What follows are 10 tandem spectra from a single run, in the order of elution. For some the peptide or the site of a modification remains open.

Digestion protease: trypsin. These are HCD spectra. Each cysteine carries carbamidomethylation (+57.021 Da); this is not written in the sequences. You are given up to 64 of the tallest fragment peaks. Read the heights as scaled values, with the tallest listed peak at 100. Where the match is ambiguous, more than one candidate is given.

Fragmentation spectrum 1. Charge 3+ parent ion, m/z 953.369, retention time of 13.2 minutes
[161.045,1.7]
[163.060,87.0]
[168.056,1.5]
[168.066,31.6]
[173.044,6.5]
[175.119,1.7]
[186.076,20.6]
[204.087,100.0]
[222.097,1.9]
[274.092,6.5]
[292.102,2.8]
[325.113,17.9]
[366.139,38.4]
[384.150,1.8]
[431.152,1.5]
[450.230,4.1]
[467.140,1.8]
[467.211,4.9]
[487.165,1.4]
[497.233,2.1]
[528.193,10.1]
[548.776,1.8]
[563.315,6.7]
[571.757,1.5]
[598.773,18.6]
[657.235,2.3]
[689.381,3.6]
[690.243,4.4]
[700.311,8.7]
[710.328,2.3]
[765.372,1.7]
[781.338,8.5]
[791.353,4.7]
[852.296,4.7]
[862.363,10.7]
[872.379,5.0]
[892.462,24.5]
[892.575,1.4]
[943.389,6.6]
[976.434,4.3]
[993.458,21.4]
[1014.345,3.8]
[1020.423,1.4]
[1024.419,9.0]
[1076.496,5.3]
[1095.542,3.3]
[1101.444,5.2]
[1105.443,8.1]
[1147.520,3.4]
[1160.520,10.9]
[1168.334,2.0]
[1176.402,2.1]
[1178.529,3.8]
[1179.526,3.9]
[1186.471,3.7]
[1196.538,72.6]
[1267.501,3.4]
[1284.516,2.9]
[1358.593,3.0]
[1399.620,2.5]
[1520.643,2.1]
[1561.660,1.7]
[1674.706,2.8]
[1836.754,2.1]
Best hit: NNSDISSTR, glycosylated (about 1865 Da of glycan, composition uncertain)
Posterior probability: 0.90
Peak identities: HexNAc-2H2O 168.066; y1 175.119; HexNAc-H2O 186.076; HexNAc 204.087; HexHexNAc 366.139; b4 431.152; y4 450.230; Y2+++ 467.211; Y0++ 497.233; Hex2HexNAc 528.193; y5 563.315; Y1++ 598.773; Y2++ 700.311; y7 765.372; Y3++ 781.338; Y4++ 862.363; Y5++ 943.389; Y0 993.458; Y1 1196.538; Y2 1399.620; Y3 1561.660

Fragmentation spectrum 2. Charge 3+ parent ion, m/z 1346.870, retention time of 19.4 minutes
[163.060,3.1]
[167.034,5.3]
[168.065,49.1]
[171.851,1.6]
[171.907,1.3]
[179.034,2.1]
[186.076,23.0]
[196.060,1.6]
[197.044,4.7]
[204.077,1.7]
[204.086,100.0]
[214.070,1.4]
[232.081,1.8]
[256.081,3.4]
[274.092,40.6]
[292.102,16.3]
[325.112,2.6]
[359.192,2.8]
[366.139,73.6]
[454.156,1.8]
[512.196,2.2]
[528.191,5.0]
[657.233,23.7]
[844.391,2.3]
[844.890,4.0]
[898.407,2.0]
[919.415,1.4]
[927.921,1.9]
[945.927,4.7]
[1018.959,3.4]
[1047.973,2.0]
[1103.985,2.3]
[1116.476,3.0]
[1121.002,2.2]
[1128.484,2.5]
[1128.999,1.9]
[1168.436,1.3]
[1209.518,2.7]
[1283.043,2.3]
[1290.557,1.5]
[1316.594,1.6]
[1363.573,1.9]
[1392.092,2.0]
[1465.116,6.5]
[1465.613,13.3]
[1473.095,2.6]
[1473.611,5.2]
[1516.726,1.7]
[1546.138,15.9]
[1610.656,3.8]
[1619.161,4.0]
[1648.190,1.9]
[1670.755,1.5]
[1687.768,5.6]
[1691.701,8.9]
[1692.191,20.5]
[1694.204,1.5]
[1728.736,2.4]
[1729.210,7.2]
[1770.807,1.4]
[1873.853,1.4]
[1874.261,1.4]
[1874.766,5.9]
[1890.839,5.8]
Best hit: NASVSISHNSCTAPDK, carrying an N-glycan of composition HexNAc4Hex5Fuc1NeuAc2 (+2350.830 Da) at an undetermined site
Posterior probability: 0.90
Peak identities: HexNAc-2H2O 168.065; HexNAc-H2O 186.076; HexNAc 204.086; NeuAc-H2O 274.092; NeuAc 292.102; y3 359.192; HexHexNAc 366.139; HexHexNAcFuc 512.196; Hex2HexNAc 528.191; HexHexNAcNeuAc 657.233; Y0++ 844.391; Y0++ iso1 844.890; Y1++ 945.927; Y1+Fuc++ 1018.959; y10 1116.476; Y3++ 1128.484; Y4++ 1209.518; Y5++ 1290.557; y12 1316.594; Y0 1687.768; Y1 1890.839

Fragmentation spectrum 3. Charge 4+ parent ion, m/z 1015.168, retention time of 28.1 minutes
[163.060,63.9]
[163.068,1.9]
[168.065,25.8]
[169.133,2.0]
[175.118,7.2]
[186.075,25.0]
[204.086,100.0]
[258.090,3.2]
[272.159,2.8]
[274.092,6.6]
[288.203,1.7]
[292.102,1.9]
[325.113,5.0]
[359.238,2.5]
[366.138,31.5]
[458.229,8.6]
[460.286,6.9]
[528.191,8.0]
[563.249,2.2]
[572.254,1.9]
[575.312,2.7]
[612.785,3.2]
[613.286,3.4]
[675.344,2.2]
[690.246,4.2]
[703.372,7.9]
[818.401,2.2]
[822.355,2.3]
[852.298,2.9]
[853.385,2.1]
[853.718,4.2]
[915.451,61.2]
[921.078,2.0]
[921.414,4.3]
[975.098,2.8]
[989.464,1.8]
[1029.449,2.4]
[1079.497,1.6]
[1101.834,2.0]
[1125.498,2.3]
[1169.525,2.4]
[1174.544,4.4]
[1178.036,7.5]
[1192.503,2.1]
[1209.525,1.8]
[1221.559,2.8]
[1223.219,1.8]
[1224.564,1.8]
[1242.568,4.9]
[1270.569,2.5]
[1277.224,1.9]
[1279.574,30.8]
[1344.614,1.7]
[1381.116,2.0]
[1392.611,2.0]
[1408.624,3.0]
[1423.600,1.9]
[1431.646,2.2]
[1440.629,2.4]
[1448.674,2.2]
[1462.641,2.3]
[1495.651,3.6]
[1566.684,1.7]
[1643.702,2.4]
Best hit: GLTFQQNASSM[+15.9949]CVPDQDTAIR carrying about 1703 Da of N-glycan of unsettled composition
Posterior probability: 0.90
Peak identities: HexNAc-2H2O 168.065; y1 175.118; HexNAc-H2O 186.075; HexNAc 204.086; b3 272.159; y2 288.203; y3 359.238; HexHexNAc 366.138; y8++ 458.229; y4 460.286; Hex2HexNAc 528.191; y5 575.312; b6 675.344; y6 703.372; y7 818.401; Y1+++ 853.385; Y1+++ iso1 853.718; y8 915.451; Y2+++ 921.078; Y2+++ iso1 921.414; Y3+++ 975.098; y10 1174.544; Y0++ 1178.036; Y1++ 1279.574; y12-CH4SO 1344.614; Y2++ 1381.116; y12 1408.624; b13-NH3 1423.600; y13-CH4SO 1431.646; b13 1440.629; y13 1495.651; y14 1566.684

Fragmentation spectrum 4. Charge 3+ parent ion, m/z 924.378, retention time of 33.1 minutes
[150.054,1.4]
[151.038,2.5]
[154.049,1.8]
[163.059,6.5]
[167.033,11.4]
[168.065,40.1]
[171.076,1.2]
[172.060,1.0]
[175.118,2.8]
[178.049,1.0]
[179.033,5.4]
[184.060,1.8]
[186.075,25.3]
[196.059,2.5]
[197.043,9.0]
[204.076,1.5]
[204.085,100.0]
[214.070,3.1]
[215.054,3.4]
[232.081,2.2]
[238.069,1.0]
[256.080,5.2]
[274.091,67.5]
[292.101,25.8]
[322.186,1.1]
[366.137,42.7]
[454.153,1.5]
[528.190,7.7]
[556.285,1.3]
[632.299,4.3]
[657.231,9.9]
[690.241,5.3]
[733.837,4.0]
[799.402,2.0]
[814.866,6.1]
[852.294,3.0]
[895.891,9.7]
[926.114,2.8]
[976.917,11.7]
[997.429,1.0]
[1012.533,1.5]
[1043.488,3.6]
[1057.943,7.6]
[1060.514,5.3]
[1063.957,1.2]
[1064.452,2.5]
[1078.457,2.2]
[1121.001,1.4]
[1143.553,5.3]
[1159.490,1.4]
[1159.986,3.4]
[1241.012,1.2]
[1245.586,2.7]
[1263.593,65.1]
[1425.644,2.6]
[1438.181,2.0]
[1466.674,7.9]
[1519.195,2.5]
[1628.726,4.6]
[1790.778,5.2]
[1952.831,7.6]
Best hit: FN[+1710.5977]GSVSFFR
Posterior probability: 0.90
Cleavages seen: 4 of 8
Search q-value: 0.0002
Peak identities: HexNAc-2H2O 168.065; y1 175.118; HexNAc-H2O 186.075; HexNAc 204.085; NeuAc-H2O 274.091; NeuAc 292.101; y2 322.186; HexHexNAc 366.137; Hex2HexNAc 528.190; y4 556.285; Y1++ 632.299; HexHexNAcNeuAc 657.231; Y2++ 733.837; y7 799.402; Y3++ 814.866; Y4++ 895.891; Y5++ 976.917; Y0 1060.514; Y1 1263.593; Y2 1466.674; Y3 1628.726; Y4 1790.778; Y5 1952.831

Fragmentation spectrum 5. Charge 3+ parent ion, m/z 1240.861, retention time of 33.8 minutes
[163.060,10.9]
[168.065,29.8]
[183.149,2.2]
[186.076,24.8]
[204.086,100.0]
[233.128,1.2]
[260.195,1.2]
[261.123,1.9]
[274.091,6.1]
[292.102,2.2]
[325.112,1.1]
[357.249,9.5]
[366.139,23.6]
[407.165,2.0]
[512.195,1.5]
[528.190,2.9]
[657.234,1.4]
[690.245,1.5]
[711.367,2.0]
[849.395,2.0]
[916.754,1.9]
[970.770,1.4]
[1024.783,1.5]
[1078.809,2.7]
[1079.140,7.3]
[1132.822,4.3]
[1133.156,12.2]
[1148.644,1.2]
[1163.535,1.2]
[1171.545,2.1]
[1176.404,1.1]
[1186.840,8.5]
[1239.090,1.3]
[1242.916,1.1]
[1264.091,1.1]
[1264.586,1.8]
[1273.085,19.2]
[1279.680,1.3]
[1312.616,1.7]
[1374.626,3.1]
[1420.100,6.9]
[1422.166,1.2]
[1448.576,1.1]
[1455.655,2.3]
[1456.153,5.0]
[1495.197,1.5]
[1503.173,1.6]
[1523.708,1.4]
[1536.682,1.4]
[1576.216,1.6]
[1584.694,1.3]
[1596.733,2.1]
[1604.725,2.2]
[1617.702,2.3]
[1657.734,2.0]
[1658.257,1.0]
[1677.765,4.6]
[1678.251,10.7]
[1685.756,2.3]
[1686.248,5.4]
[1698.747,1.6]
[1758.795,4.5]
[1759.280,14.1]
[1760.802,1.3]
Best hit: YGNM[+15.9949]TEDHVMHLLQNADPLK with an N-glycan of about 1378 Da, composition not settled
Posterior probability: 0.90
Peak identities: HexNAc-2H2O 168.065; HexNAc-H2O 186.076; HexNAc 204.086; y2 260.195; y3 357.249; HexHexNAc 366.139; Hex2HexNAc 528.190; Y2+++ 916.754; Y3+++ 970.770; Y4+++ 1024.783; Y5+++ 1078.809; Y5+++ iso1 1079.140; y10 1148.644; Y0++ 1171.545; Y1++ 1273.085; y11 1279.680; Y2++ 1374.626; Y3++ 1455.655; Y3++ iso1 1456.153; Y4++ 1536.682; Y5++ 1617.702; a14 1657.734; b14 1685.756

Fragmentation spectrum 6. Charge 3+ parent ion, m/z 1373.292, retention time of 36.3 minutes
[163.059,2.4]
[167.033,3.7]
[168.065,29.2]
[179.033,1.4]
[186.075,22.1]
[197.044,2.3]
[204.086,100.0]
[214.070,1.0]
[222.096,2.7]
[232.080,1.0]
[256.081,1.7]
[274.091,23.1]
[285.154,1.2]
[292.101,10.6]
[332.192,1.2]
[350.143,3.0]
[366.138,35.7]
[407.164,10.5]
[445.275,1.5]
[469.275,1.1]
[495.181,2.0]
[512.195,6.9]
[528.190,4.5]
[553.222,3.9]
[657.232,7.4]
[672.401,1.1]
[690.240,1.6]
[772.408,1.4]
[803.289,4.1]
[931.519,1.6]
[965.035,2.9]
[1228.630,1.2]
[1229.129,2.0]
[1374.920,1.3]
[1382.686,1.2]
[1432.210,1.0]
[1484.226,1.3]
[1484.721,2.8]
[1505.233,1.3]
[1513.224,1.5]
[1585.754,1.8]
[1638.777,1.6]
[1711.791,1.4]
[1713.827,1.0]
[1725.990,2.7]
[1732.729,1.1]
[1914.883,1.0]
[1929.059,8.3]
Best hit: GLNIALVN[+2391.8569]GTTGAVLGQK
Posterior probability: 0.90
Cleavages seen: 6 of 17
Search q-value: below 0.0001
Peak identities: HexNAc-2H2O 168.065; HexNAc-H2O 186.075; HexNAc 204.086; NeuAc-H2O 274.091; b3 285.154; NeuAc 292.101; y3 332.192; HexHexNAc 366.138; y4 445.275; b5 469.275; HexHexNAcFuc 512.195; Hex2HexNAc 528.190; HexHexNAcNeuAc 657.232; y7 672.401; y10 931.519; Y1++ 965.035; Y4++ 1228.630; Y4++ iso1 1229.129; Y0 1725.990; Y1 1929.059

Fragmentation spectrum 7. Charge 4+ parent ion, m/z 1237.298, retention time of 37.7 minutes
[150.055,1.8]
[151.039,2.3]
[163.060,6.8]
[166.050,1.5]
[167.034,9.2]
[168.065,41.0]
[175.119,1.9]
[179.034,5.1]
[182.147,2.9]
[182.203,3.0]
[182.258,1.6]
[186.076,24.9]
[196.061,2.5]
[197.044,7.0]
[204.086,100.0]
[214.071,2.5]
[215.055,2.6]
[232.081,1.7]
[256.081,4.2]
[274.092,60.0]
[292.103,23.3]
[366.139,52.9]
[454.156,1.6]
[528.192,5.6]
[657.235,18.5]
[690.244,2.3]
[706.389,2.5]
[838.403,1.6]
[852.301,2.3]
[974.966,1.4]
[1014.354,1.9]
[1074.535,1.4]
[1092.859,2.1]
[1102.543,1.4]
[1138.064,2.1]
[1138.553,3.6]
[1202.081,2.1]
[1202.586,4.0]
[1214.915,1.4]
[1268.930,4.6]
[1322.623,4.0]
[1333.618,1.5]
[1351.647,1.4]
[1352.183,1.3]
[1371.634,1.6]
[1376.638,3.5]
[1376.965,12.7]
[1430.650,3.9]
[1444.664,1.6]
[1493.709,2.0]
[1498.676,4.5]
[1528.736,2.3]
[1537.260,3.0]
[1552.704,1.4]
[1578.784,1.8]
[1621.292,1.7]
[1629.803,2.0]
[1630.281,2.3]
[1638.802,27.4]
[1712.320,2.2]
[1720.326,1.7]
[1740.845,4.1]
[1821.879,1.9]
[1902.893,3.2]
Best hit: VN[+1872.6505]GTWLQAGVVSWGEGCAQPNRPGIYTR
Posterior probability: 0.90
Cleavages seen: 8 of 27
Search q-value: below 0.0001
Peak identities: HexNAc-2H2O 168.065; y1 175.119; HexNAc-H2O 186.076; HexNAc 204.086; NeuAc-H2O 274.092; NeuAc 292.103; HexHexNAc 366.139; Hex2HexNAc 528.192; HexHexNAcNeuAc 657.235; y6 706.389; y15++ 838.403; y17++ 974.966; Y1+++ 1092.859; y20++ 1102.543; y21++ 1138.064; y22++ 1202.081; y22++ iso1 1202.586; Y5+++ 1322.623; y24++ 1351.647; Y0++ 1537.260; Y1++ 1638.802

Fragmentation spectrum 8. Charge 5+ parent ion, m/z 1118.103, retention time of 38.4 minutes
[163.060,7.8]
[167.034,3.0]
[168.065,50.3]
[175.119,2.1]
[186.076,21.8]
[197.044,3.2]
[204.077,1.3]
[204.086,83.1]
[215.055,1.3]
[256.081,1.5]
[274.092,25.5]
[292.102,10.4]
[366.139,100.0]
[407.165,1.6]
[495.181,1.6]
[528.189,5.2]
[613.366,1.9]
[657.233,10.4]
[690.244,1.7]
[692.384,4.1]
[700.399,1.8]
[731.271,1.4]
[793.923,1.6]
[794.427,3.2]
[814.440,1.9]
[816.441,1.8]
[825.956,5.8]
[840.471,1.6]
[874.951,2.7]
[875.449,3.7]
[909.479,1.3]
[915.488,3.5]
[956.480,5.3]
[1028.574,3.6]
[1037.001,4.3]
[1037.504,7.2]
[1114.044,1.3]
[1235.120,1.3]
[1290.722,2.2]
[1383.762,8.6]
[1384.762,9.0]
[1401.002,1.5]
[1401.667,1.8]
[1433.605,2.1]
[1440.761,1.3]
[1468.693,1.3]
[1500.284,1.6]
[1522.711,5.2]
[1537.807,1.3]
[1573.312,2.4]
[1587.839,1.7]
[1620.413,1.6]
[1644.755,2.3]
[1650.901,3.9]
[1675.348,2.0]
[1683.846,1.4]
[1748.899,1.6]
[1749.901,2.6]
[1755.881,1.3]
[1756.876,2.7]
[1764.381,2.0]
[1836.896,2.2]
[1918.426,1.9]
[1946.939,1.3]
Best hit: RSN[+2789.9993]YTPITNVPPEVTVLTNSPVELR
Posterior probability: 0.90
Cleavages seen: 7 of 24
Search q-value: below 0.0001
Peak identities: HexNAc-2H2O 168.065; y1 175.119; HexNAc-H2O 186.076; HexNAc 204.086; NeuAc-H2O 274.092; NeuAc 292.102; HexHexNAc 366.139; Hex2HexNAc 528.189; y5 613.366; HexHexNAcNeuAc 657.233; y6 700.399; y7 814.440; y15++ 825.956; y8 915.488; y9 1028.574; Y1++ 1500.284; Y1+Fuc++ 1573.312; y15 1650.901

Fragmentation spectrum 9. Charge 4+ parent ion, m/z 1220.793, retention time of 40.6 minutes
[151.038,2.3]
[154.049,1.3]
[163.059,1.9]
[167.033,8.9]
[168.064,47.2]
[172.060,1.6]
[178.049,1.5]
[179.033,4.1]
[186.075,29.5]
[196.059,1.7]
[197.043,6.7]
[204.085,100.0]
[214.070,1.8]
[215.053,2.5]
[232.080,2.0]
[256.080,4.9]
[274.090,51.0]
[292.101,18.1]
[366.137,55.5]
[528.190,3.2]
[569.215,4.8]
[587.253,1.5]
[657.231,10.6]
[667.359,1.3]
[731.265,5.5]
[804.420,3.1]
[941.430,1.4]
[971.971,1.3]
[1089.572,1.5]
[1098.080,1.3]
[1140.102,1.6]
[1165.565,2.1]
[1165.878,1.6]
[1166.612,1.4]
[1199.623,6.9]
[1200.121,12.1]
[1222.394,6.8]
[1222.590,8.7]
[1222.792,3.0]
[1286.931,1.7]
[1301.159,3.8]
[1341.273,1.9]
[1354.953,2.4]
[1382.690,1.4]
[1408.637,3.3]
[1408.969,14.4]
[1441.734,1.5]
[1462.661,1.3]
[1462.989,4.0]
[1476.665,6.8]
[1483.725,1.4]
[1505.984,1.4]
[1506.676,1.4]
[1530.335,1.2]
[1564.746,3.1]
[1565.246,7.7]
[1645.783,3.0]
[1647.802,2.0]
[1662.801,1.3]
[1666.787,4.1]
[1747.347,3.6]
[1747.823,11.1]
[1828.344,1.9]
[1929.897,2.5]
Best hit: not identified

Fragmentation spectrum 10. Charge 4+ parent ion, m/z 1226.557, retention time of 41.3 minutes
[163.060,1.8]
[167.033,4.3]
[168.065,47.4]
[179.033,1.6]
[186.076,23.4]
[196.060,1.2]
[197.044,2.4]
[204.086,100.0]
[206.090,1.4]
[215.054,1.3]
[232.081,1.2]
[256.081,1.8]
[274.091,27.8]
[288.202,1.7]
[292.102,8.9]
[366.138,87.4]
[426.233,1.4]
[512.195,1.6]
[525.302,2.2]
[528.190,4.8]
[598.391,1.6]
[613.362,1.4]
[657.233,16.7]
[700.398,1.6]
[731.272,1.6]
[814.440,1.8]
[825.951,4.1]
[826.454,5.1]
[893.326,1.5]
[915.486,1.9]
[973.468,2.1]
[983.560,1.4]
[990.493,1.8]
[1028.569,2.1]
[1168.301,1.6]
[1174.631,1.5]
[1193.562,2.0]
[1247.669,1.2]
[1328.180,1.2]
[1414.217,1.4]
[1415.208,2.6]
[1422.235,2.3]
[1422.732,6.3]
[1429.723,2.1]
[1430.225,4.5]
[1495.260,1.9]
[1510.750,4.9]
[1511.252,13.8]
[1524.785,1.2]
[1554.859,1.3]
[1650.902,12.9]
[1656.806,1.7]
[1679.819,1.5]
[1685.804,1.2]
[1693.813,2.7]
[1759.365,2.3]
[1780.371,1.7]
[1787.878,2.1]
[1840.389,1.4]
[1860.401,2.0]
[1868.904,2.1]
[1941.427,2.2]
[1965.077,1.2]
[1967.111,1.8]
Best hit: SN[+2262.8143]YTPITNVPPEVTVLTNSPVELR
Posterior probability: 0.90
Cleavages seen: 8 of 23
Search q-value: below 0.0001
Peak identities: HexNAc-2H2O 168.065; HexNAc-H2O 186.076; HexNAc 204.086; NeuAc-H2O 274.091; y2 288.202; NeuAc 292.102; HexHexNAc 366.138; internal-PITN 426.233; HexHexNAcFuc 512.195; internal-PITNV 525.302; Hex2HexNAc 528.190; y5 613.362; HexHexNAcNeuAc 657.233; y6 700.398; y7 814.440; y15++ 825.951; y15++ iso1 826.454; y8 915.486; b9-NH3 973.468; b9 990.493; y9 1028.569; Y1++ 1422.235; Y1++ iso1 1422.732; Y1+Fuc++ 1495.260; y15 1650.902; y18 1965.077